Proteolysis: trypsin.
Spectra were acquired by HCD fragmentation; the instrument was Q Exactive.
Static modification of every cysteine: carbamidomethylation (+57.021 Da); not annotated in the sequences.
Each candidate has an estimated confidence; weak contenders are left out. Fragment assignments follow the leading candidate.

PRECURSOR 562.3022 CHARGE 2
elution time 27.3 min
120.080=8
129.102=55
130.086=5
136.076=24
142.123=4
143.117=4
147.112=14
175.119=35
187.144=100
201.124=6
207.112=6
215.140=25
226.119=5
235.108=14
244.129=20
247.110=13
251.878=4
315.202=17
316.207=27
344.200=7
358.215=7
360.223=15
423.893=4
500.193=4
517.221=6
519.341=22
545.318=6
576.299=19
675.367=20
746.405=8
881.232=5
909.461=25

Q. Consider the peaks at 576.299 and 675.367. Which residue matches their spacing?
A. Subtraction gives 99.068, which matches the residue mass of valine (V) (99.068).

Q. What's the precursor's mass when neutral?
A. First m/z − 1.00728, then × 2: 1122.590 Da.

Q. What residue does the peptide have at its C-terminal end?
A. Lysine, i.e. K.

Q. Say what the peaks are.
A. 187.144 = a(2); 129.102 = y(1)-H2O; 215.140 = b(2); 909.461 = y(9); 136.076 = Imm-Y; 675.367 = y(7); 576.299 = y(6); 360.223 = y(4); 235.108 = int. YA; 147.112 = y(1); 746.405 = y(8); 207.112 = int. YA-CO; 130.086 = y(1)-NH3

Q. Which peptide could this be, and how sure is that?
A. {"TIYAVSEGGVK": "99%"}